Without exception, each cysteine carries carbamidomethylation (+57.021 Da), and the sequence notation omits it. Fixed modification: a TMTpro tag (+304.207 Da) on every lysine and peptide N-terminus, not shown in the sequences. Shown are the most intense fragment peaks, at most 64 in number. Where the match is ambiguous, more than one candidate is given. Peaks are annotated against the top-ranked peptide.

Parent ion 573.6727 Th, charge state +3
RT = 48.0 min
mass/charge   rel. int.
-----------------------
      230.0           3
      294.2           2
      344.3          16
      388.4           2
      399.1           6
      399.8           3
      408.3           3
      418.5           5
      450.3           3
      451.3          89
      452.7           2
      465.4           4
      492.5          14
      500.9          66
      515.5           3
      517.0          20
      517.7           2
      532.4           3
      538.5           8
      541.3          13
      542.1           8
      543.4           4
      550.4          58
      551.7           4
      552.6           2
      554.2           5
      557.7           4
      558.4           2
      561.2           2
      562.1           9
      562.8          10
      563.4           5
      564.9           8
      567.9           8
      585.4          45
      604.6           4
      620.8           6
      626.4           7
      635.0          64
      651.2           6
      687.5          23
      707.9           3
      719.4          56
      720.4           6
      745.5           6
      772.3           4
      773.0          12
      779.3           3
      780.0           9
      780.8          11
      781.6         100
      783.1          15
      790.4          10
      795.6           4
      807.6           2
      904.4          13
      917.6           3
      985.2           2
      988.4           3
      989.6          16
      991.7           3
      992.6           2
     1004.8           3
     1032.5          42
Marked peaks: {"y1": 451.3, "y6++": 500.9, "b9++": 635.0, "y2": 550.4, "b4": 719.4, "b8++": 585.4, "b7": 1032.5, "y3": 687.5, "b7++": 517.0, "y3++": 344.3, "b6": 904.4, "b5": 790.4, "b4 isotope": 720.4, "y5++": 465.4, "y2-H2O": 532.4, "b6++": 452.7}
Candidate sequences:
#1 LVSDANQHVK	0.99
Mods: only the fixed ones; Formula: C63[13C]14H129N17[15N]4O22; Theoretical neutral mass: 1717.9972 Da; Explained intensity: 59%; Bond coverage: 6 of 9; Taxon: Mus musculus; Precursor neutral mass: 1717.996 Da; Order taken from the database: L1-D4

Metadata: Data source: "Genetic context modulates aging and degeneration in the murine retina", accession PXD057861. Taxon: Mus musculus. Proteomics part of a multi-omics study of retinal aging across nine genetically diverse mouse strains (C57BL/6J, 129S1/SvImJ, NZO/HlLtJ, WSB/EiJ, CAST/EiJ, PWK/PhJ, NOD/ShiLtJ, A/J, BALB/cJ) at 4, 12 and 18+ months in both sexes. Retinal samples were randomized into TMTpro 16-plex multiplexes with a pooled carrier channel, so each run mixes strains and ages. Sample conditions: material: retina; mixed conditions: nine mouse strains at 4, 12 and 18 months, both sexes, plus pooled carrier channel. Digestion of the proteins employed trypsin. Acquired on Orbitrap Eclipse with CID. The fragment scans are low resolution (about ±0.5 m/z).